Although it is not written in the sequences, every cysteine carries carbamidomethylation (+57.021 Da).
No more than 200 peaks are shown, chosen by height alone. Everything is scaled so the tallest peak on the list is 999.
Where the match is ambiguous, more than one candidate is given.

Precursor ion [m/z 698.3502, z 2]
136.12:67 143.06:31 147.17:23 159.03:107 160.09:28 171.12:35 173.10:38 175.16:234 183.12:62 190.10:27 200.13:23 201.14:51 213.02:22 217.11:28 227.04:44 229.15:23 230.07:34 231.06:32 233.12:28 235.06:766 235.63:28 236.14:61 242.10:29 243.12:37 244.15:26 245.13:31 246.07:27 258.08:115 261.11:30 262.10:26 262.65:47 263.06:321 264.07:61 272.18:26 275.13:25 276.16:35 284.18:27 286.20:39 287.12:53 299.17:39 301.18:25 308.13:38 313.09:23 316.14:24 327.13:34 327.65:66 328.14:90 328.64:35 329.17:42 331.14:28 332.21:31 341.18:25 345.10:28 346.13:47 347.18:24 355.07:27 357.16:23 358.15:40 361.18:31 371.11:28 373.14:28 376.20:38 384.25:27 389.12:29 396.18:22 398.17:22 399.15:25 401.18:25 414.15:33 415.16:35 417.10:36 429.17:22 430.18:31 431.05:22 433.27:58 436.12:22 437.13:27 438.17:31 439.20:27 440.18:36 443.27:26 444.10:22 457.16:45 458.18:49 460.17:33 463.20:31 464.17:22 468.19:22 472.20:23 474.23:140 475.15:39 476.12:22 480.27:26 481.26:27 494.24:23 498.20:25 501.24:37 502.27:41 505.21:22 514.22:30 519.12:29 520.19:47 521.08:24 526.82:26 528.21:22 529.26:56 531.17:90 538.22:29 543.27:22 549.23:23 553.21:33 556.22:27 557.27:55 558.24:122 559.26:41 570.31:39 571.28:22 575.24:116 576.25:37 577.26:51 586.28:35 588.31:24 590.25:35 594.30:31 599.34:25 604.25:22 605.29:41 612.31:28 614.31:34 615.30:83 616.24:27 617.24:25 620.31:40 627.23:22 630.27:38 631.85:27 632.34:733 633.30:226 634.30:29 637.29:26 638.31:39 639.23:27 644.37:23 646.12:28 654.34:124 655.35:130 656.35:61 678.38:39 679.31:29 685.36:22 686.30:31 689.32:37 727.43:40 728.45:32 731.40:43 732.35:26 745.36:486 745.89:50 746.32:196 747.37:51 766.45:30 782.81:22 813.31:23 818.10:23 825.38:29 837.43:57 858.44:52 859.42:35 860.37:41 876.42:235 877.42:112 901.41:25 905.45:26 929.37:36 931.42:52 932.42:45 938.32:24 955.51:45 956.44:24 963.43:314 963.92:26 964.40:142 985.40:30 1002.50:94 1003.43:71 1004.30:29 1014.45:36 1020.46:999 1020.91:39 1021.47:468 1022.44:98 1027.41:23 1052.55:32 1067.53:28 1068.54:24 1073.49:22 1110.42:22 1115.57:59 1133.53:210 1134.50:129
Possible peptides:
1. DFLGSMLGTGIER 99%
Molecular formula: C60H98N16O20S
Theoretical neutral mass: 1394.6864 Da
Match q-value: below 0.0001
Measured neutral mass: 1394.686 Da
Explained peaks: 175.16 y1, 235.06 a2, 263.06 b2, 358.15 b3-H2O, 376.20 b3, 415.16 b4-H2O, 474.23 y4, 475.15 y4 M+1, 520.19 b5, 558.24 y5-NH3 or y11-H2O^2, 575.24 y5, 576.25 y5 M+1, 614.31 y6-H2O, 615.30 y6-NH3, 616.24 y6-NH3 M+1, 632.34 y6, 633.30 y6 M+1, 745.36 y7, 858.44 y8-H2O, 876.42 y8, 877.42 y8 M+1, 963.43 y9, 1002.50 y10-H2O, 1020.46 y10, 1115.57 y11-H2O, 1133.53 y11, 1134.50 y11 M+1

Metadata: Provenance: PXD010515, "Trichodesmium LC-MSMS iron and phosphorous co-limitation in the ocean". organism=Trichodesmium erythraeum IMS101. Experimental condition: strain: IMS101. Digestion protease: trypsin. The data come from Orbitrap Fusion. Fragment masses are of low resolution, good to about 0.5 m/z.